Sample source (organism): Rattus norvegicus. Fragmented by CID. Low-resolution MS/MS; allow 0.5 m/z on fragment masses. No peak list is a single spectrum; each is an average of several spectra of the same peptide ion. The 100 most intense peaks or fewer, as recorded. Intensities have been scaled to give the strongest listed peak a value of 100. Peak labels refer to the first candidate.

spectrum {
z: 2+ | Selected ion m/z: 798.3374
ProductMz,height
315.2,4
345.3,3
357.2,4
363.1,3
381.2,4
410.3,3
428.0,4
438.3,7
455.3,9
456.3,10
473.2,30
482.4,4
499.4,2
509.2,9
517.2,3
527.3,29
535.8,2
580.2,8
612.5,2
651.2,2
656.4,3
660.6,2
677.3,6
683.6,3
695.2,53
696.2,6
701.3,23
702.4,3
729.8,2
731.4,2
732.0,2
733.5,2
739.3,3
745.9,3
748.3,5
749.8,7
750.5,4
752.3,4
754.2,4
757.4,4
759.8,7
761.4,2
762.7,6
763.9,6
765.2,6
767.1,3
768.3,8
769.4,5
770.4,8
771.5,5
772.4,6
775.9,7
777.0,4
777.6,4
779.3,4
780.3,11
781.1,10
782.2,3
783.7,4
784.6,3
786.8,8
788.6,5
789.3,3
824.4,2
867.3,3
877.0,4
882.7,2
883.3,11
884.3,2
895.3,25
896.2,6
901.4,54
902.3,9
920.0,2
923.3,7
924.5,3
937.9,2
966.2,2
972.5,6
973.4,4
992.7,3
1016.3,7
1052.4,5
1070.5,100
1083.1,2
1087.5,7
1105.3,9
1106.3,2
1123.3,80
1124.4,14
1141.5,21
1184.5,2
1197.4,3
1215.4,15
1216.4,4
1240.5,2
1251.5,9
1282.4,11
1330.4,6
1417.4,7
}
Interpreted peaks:
363.1,y3-H2O
381.2,y3
455.3,b5-H2O
456.3,b5-NH3
473.2,b5
509.2,y4
580.2,y5
695.2,y6
696.2,y6+i
701.3,b7
702.4,b7+i
770.4,b8-H2O
771.5,b8-H2O+i
883.3,b9-H2O
895.3,y8
896.2,y8+i
901.4,b9
902.3,b9+i
1070.5,b11-NH3
1087.5,b11
1105.3,y10-H2O
1123.3,y10
1124.4,y10+i
1215.4,b12
1216.4,b12+i
1251.5,y11
Candidate: SGLSQPMSIDAQDSC[Carbamidomethyl]
ID confidence: high, 99%
Lower-ranked matches: none
Molecular formula: C62H102N18O27S2
Monoisotopic mass: 1594.6603 Da